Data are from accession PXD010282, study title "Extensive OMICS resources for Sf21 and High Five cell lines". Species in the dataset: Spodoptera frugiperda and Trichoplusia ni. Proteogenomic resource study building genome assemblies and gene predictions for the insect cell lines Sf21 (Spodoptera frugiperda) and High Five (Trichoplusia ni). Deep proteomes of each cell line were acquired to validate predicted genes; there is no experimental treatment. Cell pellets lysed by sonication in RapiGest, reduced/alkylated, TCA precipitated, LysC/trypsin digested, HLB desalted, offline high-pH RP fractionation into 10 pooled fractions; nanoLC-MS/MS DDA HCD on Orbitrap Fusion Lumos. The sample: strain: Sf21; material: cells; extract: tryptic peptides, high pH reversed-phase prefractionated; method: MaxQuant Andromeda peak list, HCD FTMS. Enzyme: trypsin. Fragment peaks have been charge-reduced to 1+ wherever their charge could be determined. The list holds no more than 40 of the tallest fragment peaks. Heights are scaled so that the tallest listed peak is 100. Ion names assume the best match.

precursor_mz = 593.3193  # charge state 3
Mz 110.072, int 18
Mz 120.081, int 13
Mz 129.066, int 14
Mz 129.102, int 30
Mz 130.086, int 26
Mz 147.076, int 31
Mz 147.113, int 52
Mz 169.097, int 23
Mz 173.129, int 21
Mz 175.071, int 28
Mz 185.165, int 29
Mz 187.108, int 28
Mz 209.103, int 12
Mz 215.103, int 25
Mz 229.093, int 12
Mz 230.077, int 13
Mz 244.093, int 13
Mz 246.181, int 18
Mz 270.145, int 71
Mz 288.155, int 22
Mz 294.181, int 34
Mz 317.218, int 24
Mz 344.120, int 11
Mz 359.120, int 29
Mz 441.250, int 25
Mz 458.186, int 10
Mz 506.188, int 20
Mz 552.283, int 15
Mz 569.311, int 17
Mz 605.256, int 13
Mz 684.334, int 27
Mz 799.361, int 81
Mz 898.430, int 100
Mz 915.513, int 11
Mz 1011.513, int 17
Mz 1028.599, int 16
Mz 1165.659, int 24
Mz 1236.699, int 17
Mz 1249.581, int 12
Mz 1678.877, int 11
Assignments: 147.11 -> y(1)+ +K; 246.18 -> y(2)+ +V; 317.22 -> y(3)+ +A; 915.51 -> y(8)+; 1028.60 -> y(9)+ +L; 1165.66 -> y(10)+ +H; 1236.70 -> y(11)+ +A; 1678.88 -> y(15)+; 215.10 -> b(2)+ +VD; 129.10 -> y(1)-H2O+; 130.09 -> y(1)-NH3+; 187.11 -> a(2)+; 344.12 -> int(DNN); 110.07 -> imm(H)
Possible sequences: {"VDNNVAHLQDELIAVK": "secure"}
Formula: C77H128N22O26; Monoisotopic mass: 1776.9370 Da; Share of listed intensity explained: 31%; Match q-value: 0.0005; Observed mass: 1776.936 Da